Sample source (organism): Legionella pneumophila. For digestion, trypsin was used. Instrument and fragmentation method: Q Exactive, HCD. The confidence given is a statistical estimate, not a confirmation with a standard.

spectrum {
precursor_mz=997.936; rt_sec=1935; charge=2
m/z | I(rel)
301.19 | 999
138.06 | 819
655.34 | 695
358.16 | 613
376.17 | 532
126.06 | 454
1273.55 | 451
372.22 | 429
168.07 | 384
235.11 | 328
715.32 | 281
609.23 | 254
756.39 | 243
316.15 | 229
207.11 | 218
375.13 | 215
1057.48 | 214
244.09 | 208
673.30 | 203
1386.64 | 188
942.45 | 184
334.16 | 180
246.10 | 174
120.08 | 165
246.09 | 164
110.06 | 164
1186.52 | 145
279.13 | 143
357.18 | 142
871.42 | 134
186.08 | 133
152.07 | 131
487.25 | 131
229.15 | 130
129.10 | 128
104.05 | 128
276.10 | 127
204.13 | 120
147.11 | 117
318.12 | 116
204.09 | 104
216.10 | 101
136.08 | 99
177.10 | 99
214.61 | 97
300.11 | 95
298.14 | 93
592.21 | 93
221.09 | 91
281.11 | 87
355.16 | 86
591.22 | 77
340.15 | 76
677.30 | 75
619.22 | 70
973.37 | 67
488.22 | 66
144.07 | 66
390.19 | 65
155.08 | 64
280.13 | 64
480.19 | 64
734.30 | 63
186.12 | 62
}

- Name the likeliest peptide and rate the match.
  SFMNELSEDADTPADAPGK (prob. 0.99)

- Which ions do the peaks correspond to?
  imm(M) at 104.05 | imm(F) at 120.08 | y1-H2O at 129.10 | y1 at 147.11 | int. PG at 155.08 | y2-H2O at 186.12 | y2 at 204.13 | a2 at 207.11 | int. NE-CO at 216.10 | b2 at 235.11 | int. NE at 244.09 | int. MN at 246.09 | y3 at 301.19 | int. PADA at 355.16 | int. NEL at 357.18 | y4 at 372.22 | int. MNE at 375.13 | b4 at 480.19 | y5 at 487.25 | int. MNEL at 488.22 | b5-H2O at 591.22 | b5-NH3 at 592.21 | b5 at 609.23 | y7 at 655.34 | y8 at 756.39 | y9 at 871.42 | y10 at 942.45 | y11 at 1057.48 | y12 at 1186.52 | y13 at 1273.55 | y14 at 1386.64

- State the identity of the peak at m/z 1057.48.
  m/z 1057.48 corresponds to y11, i.e. the last 11 residues (DADTPADAPGK), charge 1+.

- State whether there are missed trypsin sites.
  Zero missed sites.

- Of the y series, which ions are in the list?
  y1, y2, y3, y4, y5, y7, y8, y9, y10, y11, y12, y13 and y14.